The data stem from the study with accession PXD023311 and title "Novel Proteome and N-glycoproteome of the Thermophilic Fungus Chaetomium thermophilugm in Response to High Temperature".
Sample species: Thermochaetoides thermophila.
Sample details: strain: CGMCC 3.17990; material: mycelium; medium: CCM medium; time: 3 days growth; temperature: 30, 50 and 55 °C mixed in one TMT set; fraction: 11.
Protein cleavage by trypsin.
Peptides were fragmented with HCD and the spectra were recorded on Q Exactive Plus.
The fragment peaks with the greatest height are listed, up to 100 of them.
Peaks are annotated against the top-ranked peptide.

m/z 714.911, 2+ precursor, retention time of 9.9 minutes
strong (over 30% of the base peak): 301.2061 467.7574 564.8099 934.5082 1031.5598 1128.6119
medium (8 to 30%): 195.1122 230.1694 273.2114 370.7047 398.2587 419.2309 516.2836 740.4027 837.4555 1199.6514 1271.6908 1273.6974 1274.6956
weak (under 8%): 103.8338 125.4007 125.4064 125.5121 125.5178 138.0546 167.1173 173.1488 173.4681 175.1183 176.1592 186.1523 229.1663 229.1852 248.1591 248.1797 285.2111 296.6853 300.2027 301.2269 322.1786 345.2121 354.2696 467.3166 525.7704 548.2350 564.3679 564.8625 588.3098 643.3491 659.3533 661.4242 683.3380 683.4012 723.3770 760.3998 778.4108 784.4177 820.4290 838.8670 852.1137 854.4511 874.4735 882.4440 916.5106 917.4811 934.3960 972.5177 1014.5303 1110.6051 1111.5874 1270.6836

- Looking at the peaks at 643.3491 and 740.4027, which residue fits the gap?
  Gap: 97.0536 | Match: proline (P) | Residue mass: 97.0528

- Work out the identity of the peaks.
  175.1183 is y1; 643.3491 is y6; 322.1786 is y6^2+; 740.4027 is y7; 370.7047 is y7^2+; 837.4555 is y8; 419.2309 is y8^2+; 934.5082 is y9; 467.7574 is y9^2+; 1031.5598 is y10; 516.2836 is y10^2+; 1128.6119 is y11; 564.8099 is y11^2+; 301.2061 is b1; 398.2587 is b2; 723.3770 is y7-NH3; 820.4290 is y8-NH3; 917.4811 is y9-NH3; 1014.5303 is y10-NH3; 1110.6051 is y11-H2O; 1111.5874 is y11-NH3; 273.2114 is a1; 467.3166 is a3; 167.1173 is int(PP-CO); 195.1122 is int(PP); 588.3098 is int(PPPPQA); 230.1694 is tag ion

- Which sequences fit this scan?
  1. (+229.16)-APPPPPPQAATR [99%]